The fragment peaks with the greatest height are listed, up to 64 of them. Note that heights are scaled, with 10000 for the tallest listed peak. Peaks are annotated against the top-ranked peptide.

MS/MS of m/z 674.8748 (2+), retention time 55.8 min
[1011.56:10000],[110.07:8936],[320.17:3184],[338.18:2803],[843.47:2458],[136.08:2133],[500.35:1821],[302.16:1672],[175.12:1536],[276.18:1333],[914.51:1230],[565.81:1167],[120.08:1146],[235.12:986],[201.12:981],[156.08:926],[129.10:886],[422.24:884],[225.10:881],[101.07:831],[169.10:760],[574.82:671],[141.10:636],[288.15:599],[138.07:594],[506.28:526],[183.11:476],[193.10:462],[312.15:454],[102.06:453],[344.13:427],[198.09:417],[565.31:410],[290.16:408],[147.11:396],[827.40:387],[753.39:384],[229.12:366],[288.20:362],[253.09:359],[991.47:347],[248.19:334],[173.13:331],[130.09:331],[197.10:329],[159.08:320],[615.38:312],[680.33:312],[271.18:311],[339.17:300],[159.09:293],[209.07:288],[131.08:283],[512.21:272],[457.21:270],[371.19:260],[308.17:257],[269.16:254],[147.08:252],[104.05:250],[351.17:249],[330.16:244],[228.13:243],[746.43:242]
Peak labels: y1 175.12 | y2 288.20 | y4 500.35 | y5 615.38 | y6 746.43 | y7 843.47 | y7²⁺ 422.24 | y8 914.51 | y9 1011.56 | y10²⁺ 574.82 | b2 201.12 | b3 338.18 | y2-NH3 271.18 | y10-H2O²⁺ 565.81 | b2-H2O 183.11 | b3-H2O 320.17 | a2 173.13 | internal-PA-CO 141.10 | internal-PA 169.10 | internal-SH-CO 197.10 | internal-SH 225.10 | internal-DL 229.12 | internal-HP 235.12 | internal-PMD 344.13 | internal-PMDL 457.21 | internal-PAPMD 512.21 | imm M 104.05 | imm H 110.07
Proposed sequence: LSHPAPMDLVLR, 99%
PTMs: none
Precursor error: +1.3 ppm
Backbone bonds with an ion: 9 of 11
From protein: Kinesin heavy chain 73, isoform E (Khc-73, A0A0B4KFR5)
Position in protein: 1232-1243
Taxon: Drosophila melanogaster

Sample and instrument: Species: Drosophila melanogaster. The peptides result from digestion with trypsin. Instrument used: Q Exactive. Fragmentation used: HCD.